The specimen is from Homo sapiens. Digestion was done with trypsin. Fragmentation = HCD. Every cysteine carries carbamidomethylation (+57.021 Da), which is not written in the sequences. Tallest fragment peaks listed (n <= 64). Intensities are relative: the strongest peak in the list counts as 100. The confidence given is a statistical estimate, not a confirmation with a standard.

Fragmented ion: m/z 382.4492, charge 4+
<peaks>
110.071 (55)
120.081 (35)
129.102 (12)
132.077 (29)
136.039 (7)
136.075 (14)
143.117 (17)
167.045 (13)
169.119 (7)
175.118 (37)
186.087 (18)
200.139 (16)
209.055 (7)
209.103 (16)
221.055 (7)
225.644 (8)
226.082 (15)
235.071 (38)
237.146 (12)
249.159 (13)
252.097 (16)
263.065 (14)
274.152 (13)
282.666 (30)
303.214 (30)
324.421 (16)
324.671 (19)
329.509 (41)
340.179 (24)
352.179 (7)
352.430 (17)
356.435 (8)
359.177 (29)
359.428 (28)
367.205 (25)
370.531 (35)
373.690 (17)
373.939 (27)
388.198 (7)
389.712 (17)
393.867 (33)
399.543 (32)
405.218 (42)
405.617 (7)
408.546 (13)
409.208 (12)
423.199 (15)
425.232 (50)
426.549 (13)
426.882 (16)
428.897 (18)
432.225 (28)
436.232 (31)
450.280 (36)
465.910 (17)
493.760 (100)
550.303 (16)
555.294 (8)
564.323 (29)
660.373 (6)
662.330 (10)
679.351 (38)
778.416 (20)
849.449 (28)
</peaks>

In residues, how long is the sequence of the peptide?
Its length is 13 residues.

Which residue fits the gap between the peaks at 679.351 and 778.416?
A difference of 99.065 is observed; it matches valine (V), residue mass 99.068.

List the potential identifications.
NQANIHAVDNFKR
Confidence: 99%

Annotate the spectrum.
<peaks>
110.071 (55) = immonium H
120.081 (35) = immonium F
129.102 (12) = ?
132.077 (29) = ?
136.039 (7) = ?
136.075 (14) = ?
143.117 (17) = ?
167.045 (13) = ?
169.119 (7) = ?
175.118 (37) = y1
186.087 (18) = internal AN
200.139 (16) = ?
209.055 (7) = ?
209.103 (16) = internal HA
221.055 (7) = ?
225.644 (8) = y3++
226.082 (15) = b2-NH3
235.071 (38) = ?
237.146 (12) = ?
249.159 (13) = ?
252.097 (16) = ?
263.065 (14) = ?
274.152 (13) = y4-NH3++
282.666 (30) = y4++
303.214 (30) = y2
324.421 (16) = ?
324.671 (19) = ?
329.509 (41) = y8+++
340.179 (24) = y5++
352.179 (7) = ?
352.430 (17) = ?
356.435 (8) = ?
359.177 (29) = ?
359.428 (28) = ?
367.205 (25) = y9+++
370.531 (35) = ?
373.690 (17) = ?
373.939 (27) = ?
388.198 (7) = ?
389.712 (17) = y6++
393.867 (33) = ?
399.543 (32) = ?
405.218 (42) = y10+++
405.617 (7) = ?
408.546 (13) = ?
409.208 (12) = ?
423.199 (15) = internal HAVD
425.232 (50) = y7++
426.549 (13) = ?
426.882 (16) = ?
428.897 (18) = y11+++
432.225 (28) = ?
436.232 (31) = internal ANIH
450.280 (36) = y3
465.910 (17) = ?
493.760 (100) = y8++
550.303 (16) = y9++
555.294 (8) = ?
564.323 (29) = y4
660.373 (6) = ?
662.330 (10) = y5-NH3
679.351 (38) = y5
778.416 (20) = y6
849.449 (28) = y7
</peaks>

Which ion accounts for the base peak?
m/z 493.760 is y8++: the last 8 residues (HAVDNFKR), charge 2+.

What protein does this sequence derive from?
Ankyrin repeat domain-containing protein 18A (ANKRD18A, Q8IVF6), residues 189 to 201; the same sequence is also encoded elsewhere (other genes: 1).